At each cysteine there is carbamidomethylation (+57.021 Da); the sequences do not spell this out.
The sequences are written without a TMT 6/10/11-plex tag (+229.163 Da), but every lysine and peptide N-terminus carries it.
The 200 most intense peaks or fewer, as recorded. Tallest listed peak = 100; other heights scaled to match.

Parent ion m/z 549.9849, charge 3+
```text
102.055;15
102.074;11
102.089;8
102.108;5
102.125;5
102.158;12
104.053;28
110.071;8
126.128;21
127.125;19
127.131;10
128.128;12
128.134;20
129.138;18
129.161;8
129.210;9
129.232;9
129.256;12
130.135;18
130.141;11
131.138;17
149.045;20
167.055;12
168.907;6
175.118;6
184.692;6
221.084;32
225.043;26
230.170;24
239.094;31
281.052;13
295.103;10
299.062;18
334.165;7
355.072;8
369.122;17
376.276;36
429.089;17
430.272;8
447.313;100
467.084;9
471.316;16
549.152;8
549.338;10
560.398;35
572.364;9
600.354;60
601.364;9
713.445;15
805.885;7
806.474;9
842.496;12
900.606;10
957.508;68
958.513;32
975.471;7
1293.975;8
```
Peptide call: IQELEDMLAK, high, 99%
Modifications: only the fixed ones | Elemental formula: C67[13C]8H128N14[15N]2O22S | Monoisotopic mass: 1646.9319 Da | Intensity explained: 61% | Backbone bonds with an ion: 8 of 9 | Precursor neutral mass: 1646.933 Da
Labelled peaks: 376.276: y_1 +K | 447.313: y_2 +A | 560.398: y_3 +L | 806.474: y_5 +DM | 471.316: b_2 +IQ | 600.354: b_3 +E | 713.445: b_4 +L | 842.496: b_5 +E | 957.508: b_6 +D | 572.364: a_3 | 102.055: immonium E | 104.053: immonium M | 230.170: cleaved tag | 126.128: reporter ion | 127.125: reporter ion | 127.131: reporter ion | 128.128: reporter ion | 128.134: reporter ion | 129.138: reporter ion | 130.135: reporter ion | 130.141: reporter ion | 131.138: reporter ion | 958.513: b_6+i

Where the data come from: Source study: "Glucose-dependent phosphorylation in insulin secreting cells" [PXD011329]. In terms of species, the sample is from Rattus norvegicus. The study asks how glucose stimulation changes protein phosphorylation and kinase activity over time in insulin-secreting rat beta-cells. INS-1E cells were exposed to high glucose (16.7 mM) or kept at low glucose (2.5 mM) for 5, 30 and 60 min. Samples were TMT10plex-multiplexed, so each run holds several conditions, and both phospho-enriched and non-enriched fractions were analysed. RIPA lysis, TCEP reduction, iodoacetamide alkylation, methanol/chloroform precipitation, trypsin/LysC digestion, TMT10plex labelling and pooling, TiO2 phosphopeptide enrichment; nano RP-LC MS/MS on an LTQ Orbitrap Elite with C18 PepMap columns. Conditions of this sample: strain: INS-1E; material: cell lysate; medium: Krebs-Ringer bicarbonate HEPES buffer; multiplexed conditions: high glucose 16.7 mM and low glucose 2.5 mM at 5, 30 and 60 min. Peptides were generated by digestion with trypsin. Data were collected on LTQ Orbitrap Elite.